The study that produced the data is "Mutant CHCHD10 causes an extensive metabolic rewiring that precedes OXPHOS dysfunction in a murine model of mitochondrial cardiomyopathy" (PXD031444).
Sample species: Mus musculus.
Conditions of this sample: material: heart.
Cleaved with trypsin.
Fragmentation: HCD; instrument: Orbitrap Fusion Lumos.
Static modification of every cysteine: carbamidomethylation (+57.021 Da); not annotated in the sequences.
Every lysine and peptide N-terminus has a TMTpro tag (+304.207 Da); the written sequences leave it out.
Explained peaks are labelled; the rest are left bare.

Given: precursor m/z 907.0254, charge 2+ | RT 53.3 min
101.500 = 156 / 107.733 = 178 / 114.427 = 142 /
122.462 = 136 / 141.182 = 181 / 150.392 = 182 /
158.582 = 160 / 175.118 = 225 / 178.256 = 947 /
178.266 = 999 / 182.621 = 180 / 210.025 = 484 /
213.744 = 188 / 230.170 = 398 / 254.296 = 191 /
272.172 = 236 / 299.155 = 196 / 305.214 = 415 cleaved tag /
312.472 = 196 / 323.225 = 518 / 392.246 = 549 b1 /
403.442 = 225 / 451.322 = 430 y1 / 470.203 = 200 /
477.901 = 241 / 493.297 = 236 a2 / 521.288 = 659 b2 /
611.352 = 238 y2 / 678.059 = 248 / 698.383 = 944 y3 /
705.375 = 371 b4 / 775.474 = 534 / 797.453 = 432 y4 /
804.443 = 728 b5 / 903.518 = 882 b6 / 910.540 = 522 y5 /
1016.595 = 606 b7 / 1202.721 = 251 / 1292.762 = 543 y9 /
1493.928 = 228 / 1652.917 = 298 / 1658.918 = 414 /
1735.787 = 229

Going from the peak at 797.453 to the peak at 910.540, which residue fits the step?
The difference is 113.087, which corresponds to leucine or isoleucine (L/I), residue mass 113.084.

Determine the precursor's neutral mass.
Taking the proton mass 1.00728 off the m/z and then multiplying by 2 gives 1812.036 Da.

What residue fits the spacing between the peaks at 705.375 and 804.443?
Observed difference: 99.068. Matching residue: valine (V). Residue mass: 99.068.

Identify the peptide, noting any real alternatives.
SEPSVVIVSCK
Assignment confidence: confident

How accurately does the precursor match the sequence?
Theoretical m/z 907.0229; mass error +2.8 ppm.

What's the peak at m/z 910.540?
m/z 910.540 is due to y5, that is, the last 5 residues (IVSCK), charge 1+.

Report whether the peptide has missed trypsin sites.
None present.